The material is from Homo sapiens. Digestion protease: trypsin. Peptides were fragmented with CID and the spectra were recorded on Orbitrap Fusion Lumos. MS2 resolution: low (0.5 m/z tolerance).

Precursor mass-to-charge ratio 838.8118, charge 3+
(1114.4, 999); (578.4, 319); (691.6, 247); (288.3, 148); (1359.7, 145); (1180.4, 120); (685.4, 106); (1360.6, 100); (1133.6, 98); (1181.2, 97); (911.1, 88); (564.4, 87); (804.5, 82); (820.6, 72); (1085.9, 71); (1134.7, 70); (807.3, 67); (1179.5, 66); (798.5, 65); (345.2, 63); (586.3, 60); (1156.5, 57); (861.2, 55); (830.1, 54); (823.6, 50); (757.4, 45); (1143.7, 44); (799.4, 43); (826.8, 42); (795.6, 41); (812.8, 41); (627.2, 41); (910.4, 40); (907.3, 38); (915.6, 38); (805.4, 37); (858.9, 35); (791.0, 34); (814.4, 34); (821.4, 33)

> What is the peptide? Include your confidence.
(+229.16)-DLQVLK(+229.16)PEPELVYEDLR - almost certain, 99%

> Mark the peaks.
1114.4	b15++
578.4	b6++
691.6	b8++
288.3	y2
1359.7	y11
685.4	b4
1360.6	y11 isotope
1133.6	y9
804.5	b10++
1085.9	y16++
1134.7	y9 isotope
798.5	b5
345.2	b1
586.3	b3
861.2	b11++
799.4	b5 isotope
795.6	b10-H2O++
627.2	b7++
915.6	y13++
858.9	y12++

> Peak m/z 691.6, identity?
The signal at m/z 691.6 corresponds to b8++, namely the first 8 residues (DLQVLKPE), charge 2+.